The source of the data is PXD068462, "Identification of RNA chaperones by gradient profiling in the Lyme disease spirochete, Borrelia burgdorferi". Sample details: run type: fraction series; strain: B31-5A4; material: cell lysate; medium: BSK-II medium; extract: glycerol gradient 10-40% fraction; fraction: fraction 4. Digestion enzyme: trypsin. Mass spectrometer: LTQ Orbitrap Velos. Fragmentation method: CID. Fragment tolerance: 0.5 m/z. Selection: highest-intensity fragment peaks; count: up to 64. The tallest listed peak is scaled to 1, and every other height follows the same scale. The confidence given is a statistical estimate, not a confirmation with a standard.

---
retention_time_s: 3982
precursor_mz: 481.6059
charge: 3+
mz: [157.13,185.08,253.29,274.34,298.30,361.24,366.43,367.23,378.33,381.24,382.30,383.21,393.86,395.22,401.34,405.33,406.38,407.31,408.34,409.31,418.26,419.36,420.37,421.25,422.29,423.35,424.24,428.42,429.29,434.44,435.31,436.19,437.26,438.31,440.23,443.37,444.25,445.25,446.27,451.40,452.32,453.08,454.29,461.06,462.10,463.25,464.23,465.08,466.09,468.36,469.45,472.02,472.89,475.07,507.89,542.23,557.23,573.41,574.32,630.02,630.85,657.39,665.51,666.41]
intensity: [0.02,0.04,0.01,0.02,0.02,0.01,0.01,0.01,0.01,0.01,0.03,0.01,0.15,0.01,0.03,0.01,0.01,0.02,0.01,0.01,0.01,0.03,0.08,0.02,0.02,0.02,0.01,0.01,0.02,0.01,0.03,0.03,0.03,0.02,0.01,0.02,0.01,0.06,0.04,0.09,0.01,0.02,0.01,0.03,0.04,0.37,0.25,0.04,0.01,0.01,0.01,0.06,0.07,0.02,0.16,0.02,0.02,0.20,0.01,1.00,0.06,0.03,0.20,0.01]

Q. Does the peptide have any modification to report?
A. Nope.

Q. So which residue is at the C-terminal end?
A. R = arginine.

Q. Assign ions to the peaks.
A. 557.23 -> y(5)+ | 393.86 -> y(7)++ +TK | 451.40 -> y(8)++ +D | 507.89 -> y(9)++ +I | 573.41 -> y(10)++ +M | 630.02 -> y(11)++ +L | 420.37 -> y(11)+++ | 665.51 -> y(12)++ +A | 185.08 -> b(2)+ +IA | 298.30 -> b(3)+ +L | 657.39 -> b(6)+ +MID | 463.25 -> b(9)-H2O++

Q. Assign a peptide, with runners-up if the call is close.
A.
1. IALMIDTKGPEVR	confident, 99%

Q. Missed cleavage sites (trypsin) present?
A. Total missed: 1 (after K8).